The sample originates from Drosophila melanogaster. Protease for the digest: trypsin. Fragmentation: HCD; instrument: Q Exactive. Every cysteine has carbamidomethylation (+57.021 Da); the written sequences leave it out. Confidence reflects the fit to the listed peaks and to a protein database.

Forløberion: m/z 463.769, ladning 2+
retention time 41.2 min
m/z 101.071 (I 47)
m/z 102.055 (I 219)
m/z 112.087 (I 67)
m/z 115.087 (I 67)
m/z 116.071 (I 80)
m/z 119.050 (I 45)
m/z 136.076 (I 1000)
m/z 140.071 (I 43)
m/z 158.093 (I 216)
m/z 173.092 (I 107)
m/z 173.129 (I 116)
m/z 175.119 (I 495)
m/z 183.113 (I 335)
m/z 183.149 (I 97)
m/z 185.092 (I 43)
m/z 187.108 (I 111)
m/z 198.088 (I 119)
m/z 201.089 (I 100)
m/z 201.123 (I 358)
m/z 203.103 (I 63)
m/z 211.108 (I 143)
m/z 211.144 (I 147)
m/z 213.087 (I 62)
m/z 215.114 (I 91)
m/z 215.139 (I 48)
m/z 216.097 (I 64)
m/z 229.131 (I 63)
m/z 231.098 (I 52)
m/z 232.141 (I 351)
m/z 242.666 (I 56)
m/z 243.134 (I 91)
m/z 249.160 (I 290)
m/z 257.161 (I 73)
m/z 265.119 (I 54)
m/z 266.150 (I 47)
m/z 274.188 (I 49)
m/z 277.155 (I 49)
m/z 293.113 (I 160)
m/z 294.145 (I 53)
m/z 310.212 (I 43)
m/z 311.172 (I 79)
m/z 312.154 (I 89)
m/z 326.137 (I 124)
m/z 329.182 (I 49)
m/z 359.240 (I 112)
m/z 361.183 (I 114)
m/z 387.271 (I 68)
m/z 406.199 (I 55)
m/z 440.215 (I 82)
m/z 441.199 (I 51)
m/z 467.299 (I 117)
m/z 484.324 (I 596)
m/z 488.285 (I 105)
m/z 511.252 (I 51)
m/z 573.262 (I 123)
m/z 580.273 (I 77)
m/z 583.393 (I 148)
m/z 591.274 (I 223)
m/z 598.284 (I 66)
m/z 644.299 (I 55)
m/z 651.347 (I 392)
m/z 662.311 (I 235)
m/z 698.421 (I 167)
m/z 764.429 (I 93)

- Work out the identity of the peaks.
  y1	175.119
y2	274.188
y3	387.271
y4	484.324
y4++	242.666
y5	583.393
y6	698.421
y1-NH3	158.093
y2-NH3	257.161
y4-NH3	467.299
b2-H2O	211.108
b3-H2O	326.137
a1	102.055
a2	201.123
VPL internal	310.212
DVP internal	312.154
immonium R-NH3	112.087

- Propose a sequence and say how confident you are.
  EVDVPLVR (confidence 99%)
Further peaks fit a co-eluting peptide: YLYEIAR (2+, m/z 464.25): b2 277.155, y3 359.240, y4 488.285, y5 651.347, y6 764.429